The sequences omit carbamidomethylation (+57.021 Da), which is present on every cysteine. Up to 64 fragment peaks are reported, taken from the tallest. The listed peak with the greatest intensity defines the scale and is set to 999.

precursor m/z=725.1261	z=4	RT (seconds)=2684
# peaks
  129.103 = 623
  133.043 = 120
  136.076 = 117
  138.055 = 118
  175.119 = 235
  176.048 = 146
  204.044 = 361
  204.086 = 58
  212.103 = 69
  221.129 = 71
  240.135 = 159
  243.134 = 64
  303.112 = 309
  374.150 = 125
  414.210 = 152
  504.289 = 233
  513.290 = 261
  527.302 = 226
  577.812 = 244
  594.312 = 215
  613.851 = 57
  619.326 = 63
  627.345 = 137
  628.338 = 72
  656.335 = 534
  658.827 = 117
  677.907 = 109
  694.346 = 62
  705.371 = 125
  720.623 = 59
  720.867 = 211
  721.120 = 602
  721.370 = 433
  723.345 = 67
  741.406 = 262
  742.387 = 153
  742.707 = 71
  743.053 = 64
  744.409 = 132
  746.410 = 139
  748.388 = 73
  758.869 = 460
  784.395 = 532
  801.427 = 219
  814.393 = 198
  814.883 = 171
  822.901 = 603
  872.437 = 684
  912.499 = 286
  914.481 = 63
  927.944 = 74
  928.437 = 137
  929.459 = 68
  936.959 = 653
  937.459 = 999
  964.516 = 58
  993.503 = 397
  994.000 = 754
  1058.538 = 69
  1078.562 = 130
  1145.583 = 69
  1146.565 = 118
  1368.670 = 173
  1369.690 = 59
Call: RQEIEQKLEVQAEEERKQVENER
Assignment confidence: 99%
PTMs: none | Molecular formula: C119H201N39O45 | Monoisotopic mass: 2896.4639 Da | Explained intensity: 68% | Bond coverage: 13 of 22 | From protein: Pinin (PNN, Q9H307) | Residues the ladder does not order: R1-E3, E15-E22
Identified fragments: y_1 175.119 | y_9++ 594.312 | y_10++ 658.827 | y_11++ 723.345 | y_12++ 758.869 | y_13++ 822.901 | y_14++ 872.437 | y_15++ 936.959 | y_16++ 993.503 | y_17+++ 705.371 | b_3 414.210 | b_4 527.302 | b_5 656.335 | b_6 784.395 | b_7 912.499 | b_8++ 513.290 | b_9++ 577.812 | b_10++ 627.345 | y_13-NH3++ 814.393 | y_15-H2O++ 927.944 | y_15-NH3++ 928.437 | b_8-H2O++ 504.289 | a_5 628.338 | p-H2O++++ 720.623 | p-NH3++++ 720.867 | int. EI 243.134 | p-NH3++++ isotope 721.120 | p-NH3++++ 2nd isotope 721.370 | y_15++ isotope 937.459 | y_16++ isotope 994.000

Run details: Origin (species): Homo sapiens. Digestion was done with trypsin. Ions fragmented via HCD.